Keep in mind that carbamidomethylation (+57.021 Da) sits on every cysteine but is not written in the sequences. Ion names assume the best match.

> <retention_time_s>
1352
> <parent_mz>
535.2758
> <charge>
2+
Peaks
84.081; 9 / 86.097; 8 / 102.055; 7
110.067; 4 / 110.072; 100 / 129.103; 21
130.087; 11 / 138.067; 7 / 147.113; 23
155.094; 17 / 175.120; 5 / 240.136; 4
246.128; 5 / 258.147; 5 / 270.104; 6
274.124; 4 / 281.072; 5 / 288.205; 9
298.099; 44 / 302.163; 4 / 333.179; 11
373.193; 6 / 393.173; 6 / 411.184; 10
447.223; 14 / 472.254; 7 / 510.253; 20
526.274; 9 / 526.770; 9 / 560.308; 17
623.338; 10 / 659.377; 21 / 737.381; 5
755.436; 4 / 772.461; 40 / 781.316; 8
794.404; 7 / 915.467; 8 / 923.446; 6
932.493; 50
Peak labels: {"147.113": "y1 +K", "333.179": "y3 +GE", "447.223": "y4 +N", "560.308": "y5 +L", "659.377": "y6 +V", "772.461": "y7 +I", "932.493": "y8 +C", "298.099": "b2 +HC", "411.184": "b3 +I", "510.253": "b4 +V", "623.338": "b5 +L", "737.381": "b6 +N", "794.404": "b7 +G", "923.446": "b8 +E", "129.103": "y1-18", "130.087": "y1-17", "258.147": "y2-18", "755.436": "y7-17", "915.467": "y8-17", "393.173": "b3-18", "270.104": "a2", "526.274": "precursor-18^2", "526.770": "precursor-17^2", "246.128": "internal-CI-28", "274.124": "internal-CI", "373.193": "internal-CIV", "84.081": "imm K-17", "86.097": "imm L/I", "102.055": "imm E", "110.072": "imm H"}
Peptide: HCIVLNGEK
Reliability: near certain
Molecular formula: C45H76N14O14S
Share of listed intensity explained: 88%
Cleavages seen: 8 of 8
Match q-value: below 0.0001
Neutral mass: 1068.537 Da
Stretches of unproven order: none

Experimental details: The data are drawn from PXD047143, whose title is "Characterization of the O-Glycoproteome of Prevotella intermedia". Sample from Prevotella intermedia ATCC 25611 = DSM 20706. Proteins were subjected to digestion with trypsin. The data come from Orbitrap Fusion Lumos.